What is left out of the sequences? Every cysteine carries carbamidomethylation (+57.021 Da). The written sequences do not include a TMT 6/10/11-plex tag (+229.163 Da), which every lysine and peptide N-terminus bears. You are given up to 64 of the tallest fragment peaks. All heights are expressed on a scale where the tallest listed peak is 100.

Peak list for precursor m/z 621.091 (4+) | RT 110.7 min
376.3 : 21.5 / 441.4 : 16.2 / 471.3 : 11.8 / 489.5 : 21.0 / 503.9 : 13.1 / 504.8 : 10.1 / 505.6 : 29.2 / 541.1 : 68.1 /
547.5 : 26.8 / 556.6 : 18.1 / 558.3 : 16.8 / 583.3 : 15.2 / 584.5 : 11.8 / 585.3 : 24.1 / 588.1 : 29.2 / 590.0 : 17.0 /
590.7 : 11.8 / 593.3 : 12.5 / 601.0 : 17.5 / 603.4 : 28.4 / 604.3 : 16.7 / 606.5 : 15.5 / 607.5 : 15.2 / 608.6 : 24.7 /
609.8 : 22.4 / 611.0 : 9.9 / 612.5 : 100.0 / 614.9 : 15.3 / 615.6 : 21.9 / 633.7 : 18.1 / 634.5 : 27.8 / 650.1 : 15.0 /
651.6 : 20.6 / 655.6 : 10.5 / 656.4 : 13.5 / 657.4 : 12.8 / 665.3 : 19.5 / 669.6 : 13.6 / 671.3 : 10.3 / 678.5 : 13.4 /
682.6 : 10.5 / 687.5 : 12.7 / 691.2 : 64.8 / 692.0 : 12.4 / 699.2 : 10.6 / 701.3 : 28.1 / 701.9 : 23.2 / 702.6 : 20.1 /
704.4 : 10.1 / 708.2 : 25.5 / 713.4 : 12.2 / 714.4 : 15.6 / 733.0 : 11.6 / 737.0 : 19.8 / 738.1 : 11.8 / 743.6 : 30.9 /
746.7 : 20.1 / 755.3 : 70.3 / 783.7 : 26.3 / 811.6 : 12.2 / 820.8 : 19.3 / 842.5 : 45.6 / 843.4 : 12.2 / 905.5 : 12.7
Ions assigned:
376.3 → y1
489.5 → y2
541.1 → y8++
691.2 → y10++
755.3 → y11++
820.8 → y12++
585.3 → b3
656.4 → b4
713.4 → b5
842.5 → b6
608.6 → b9++
737.0 → b11++
843.4 → b6 13C
Best hit: VQQAGEMQNWAQVHGVLK
Probability: 99%
Elemental formula: C104[13C]8H179N29[15N]2O30S | Monoisotopic mass: 2480.3364 Da | Intensity explained: 30% | Backbone bonds with an ion: 11 of 17 | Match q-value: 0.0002 | Observed mass: 2480.335 Da | Order taken from the database: V1-Q3, Q12-V16

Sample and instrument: The sample was prepared from Homo sapiens. The peptides come from proteins digested with trypsin. The fragmentation method was CID, and the measurements were made on Orbitrap Fusion Lumos. Fragment masses are of low resolution, good to about 0.5 m/z.